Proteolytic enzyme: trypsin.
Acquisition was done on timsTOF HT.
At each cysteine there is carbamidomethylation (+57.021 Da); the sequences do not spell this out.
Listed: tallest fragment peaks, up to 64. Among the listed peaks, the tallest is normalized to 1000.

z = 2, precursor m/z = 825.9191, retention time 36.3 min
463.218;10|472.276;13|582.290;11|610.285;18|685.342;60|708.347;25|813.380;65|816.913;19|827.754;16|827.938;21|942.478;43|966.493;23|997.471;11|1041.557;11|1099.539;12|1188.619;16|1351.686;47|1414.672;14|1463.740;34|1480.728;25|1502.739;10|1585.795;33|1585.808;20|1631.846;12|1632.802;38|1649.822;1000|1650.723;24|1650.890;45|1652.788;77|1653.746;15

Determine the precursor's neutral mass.
Multiplying (m/z − 1.00728) by 2 gives a neutral mass of 1649.824 Da.

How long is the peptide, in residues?
It contains 13 residues.

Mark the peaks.
685.34 y_5 | 942.48 y_7 | 1041.56 y_8 | 1188.62 y_9 | 1351.69 y_10 | 1480.73 y_11 | 463.22 b_4 | 610.29 b_5 | 966.49 b_8 | 582.29 a_5 | 816.91 precursor-H2O²⁺

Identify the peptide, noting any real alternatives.
GLEYFVKEPEHFR
Probability correct: 0.99
Competing matches: none

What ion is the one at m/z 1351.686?
Ion y_10 is the peak at m/z 1351.686: the last 10 residues (YFVKEPEHFR), charge 1+.

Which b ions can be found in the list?
b4, b5 and b8.

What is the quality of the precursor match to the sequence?
By calculation the m/z is 825.9174, which means an error of +2.1 ppm.

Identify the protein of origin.
Ferredoxin--NADP reductase (D1632_15235, A0A3M7LAA7), residues 138 to 150; number of other genes with the same peptide: 2.